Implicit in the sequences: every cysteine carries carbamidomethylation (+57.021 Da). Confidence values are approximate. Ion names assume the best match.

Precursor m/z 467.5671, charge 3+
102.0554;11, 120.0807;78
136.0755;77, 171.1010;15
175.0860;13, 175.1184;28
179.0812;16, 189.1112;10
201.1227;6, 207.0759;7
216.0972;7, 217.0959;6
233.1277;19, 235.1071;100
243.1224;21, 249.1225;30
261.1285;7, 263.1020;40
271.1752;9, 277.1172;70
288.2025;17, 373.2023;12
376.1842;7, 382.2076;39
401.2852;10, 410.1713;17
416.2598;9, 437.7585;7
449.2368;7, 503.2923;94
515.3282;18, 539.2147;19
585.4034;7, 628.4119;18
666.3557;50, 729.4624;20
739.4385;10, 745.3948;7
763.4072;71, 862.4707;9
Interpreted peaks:
175.1184	y1 +R
288.2025	y2 +L
416.2598	y3 +Q
503.2923	y4 +S
666.3557	y5 +Y
763.4072	y6 +P
382.2076	y6++
862.4707	y7 +V
263.1020	b2 +DF
410.1713	b3 +F
539.2147	b4 +E
271.1752	y2-NH3
745.3948	y6-H2O
373.2023	y6-H2O++
235.1071	a2
216.0972	int SQ
249.1225	int FE-CO
277.1172	int FE
376.1842	int FEV
102.0554	imm E
120.0807	imm F
136.0755	imm Y
Call: DFFEVPYSQLR
Conf.: 99%
PTMs: none | Elemental formula: C66H93N15O19 | Monoisotopic mass: 1399.6772 Da | Precursor error: +1.6 ppm | Matched intensity: 79% | Cleavages seen: 9 of 10 | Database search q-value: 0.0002 | Observed mass: 1399.679 Da | Order not shown by the fragments: D1-F2

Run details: The biological source of the sample is Marchantia polymorpha. The sample: run type: fraction series; material: thallus with rhizoids; pooled conditions: Tak-1, Tak-2, Mpfer-1, Mpmri-1; extract: strong cation exchange fractionation; fraction: SCX fraction 6. The digesting enzyme was trypsin. Instrument: Q Exactive Plus (fragmentation by HCD).